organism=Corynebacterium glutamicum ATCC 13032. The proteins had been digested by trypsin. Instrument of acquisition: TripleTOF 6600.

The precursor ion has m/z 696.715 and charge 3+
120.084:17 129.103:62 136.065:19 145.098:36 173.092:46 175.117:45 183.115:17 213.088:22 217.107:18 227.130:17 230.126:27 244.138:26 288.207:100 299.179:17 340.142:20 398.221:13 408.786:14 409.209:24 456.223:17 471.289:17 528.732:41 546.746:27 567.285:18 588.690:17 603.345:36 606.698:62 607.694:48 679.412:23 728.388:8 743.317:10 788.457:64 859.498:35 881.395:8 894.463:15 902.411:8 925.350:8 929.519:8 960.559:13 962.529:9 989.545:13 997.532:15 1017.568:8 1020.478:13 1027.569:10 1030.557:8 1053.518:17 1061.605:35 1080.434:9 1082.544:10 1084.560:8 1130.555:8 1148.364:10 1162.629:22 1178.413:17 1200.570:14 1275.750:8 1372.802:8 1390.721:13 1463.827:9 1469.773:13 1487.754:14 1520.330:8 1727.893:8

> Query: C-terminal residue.
It is arginine (R).

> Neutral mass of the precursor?
2087.123 Da. Working: subtract the proton mass 1.00728 from the m/z, then multiply by 3.

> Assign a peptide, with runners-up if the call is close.
  TAAQTKPDLTTTAGKLSDLR 99%

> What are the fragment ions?
288.207 = y2, 788.457 = y7, 173.092 = b2, 175.117 = y1, 603.345 = y5, 145.098 = a2, 859.498 = y8, 1061.605 = y10, 1162.629 = y11, 960.559 = y9, 1469.773 = y14-H2O, 1275.750 = y12

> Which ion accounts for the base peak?
The peak at m/z 288.207 is y2: the last 2 residues (LR), charge 1+.